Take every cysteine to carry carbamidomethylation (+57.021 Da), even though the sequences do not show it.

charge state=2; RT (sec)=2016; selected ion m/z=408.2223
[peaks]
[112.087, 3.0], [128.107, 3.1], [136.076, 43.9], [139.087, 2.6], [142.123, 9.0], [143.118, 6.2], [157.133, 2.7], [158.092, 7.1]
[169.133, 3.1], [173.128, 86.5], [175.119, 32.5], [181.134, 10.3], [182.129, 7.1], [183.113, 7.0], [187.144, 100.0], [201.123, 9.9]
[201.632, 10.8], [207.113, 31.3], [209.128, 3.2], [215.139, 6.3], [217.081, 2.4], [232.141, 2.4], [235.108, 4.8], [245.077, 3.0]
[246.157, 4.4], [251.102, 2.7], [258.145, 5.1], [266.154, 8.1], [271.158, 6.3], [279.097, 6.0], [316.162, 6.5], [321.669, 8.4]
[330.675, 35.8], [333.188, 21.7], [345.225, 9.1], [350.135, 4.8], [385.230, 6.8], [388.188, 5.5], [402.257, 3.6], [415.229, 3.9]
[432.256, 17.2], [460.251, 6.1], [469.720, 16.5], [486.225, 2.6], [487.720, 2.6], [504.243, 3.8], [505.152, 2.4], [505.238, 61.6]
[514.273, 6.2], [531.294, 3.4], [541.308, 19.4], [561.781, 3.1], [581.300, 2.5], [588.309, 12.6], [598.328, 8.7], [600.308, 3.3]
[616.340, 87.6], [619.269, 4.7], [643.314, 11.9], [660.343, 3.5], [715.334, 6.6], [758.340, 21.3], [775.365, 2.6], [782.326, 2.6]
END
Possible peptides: {"QVGADLGR": "high"}
Share of listed intensity explained: 9% | From protein: Esterase LipI (lipI, P71668) | Position in protein: 151-158 | Precursor neutral mass: 814.430 Da
Annotated peaks: 175.119 is y1; 232.141 is y2; 345.225 is y3; 460.251 is y4; 531.294 is y5; 588.309 is y6; 158.092 is y1-NH3; 112.087 is immonium R-NH3

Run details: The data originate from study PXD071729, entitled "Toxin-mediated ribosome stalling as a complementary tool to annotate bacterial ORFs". Material from Mycobacterium tuberculosis H37Rv was analysed. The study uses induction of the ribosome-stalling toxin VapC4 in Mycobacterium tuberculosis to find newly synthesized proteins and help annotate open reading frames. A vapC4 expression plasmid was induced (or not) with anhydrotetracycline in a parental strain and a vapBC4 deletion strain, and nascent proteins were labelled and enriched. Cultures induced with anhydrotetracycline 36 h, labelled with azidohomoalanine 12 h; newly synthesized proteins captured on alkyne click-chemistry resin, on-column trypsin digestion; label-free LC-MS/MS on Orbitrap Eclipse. The digesting enzyme was trypsin. Data were collected on Orbitrap Eclipse.